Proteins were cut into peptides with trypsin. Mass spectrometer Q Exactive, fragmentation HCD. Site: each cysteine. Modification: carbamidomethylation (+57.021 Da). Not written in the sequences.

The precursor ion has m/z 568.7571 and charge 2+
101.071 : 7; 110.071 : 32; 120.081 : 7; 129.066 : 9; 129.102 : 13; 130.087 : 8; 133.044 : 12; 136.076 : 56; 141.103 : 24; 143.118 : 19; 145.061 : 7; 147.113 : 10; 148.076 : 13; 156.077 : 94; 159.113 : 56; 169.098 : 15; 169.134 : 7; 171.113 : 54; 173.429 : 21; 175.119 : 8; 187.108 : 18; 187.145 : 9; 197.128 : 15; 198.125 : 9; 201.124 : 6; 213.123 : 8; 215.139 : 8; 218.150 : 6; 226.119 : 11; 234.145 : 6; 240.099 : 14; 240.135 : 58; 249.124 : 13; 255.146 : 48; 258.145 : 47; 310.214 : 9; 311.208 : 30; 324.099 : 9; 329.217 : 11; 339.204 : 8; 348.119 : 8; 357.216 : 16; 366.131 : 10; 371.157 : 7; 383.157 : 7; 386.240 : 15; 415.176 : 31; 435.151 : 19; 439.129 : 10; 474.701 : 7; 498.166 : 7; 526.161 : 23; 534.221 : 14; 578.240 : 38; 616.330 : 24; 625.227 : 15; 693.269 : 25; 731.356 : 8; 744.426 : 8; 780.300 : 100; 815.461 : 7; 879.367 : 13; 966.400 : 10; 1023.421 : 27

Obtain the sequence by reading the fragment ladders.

Precursor m/z 568.7571, charge 2+, neutral mass 1135.500 Da.

The y-ion series, read from the C-terminus, with a start of 19.018 (water plus a proton):
y1 156.077: +137.059 = H
y2 255.146: +99.069 = V
y3 415.176: +160.030 = C(+57.02)
y4 578.240: +163.064 = Y
y5 693.269: +115.029 = D
y6 780.300: +87.031 = S
y7 879.367: +99.067 = V
y8 966.400: +87.033 = S
y9 1023.421: +57.021 = G
What is left from the last y ion to MH+: 113.09 = L/I

Starting from a proton (1.007), the b series reads from the N-terminus:
b2 171.113: +170.106 = tentatively A + V, or G + L/I, order unknown
b3 258.145: +87.032 = S
b4 357.216: +99.071 = V

For the matched peptide, LGSVSDYCVH, the calculated mass is 1135.497 Da. The masses do not tell L from I, so that choice is not read from the ladders.

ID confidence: very strong
Marked peaks: H immonium 110.071, C(cam) immonium 133.044, Y immonium 136.076, a2 143.118, internal-GS 145.061, y1 156.077, internal-SV-28 159.113, internal-SV-18 169.098, b2 171.113, internal-SV 187.108, b3-18 240.135, y2 255.146, b3 258.145, internal-YC 324.099, a4 329.217, b4-18 339.204, internal-SDY-18 348.119, b4 357.216, internal-SDY 366.131, y3 415.176, internal-DYC 439.129, y8-18(2+) 474.701, internal-SDYC 526.161, y4 578.240, y5 693.269, y6 780.300, y7 879.367, y8 966.400, y9 1023.421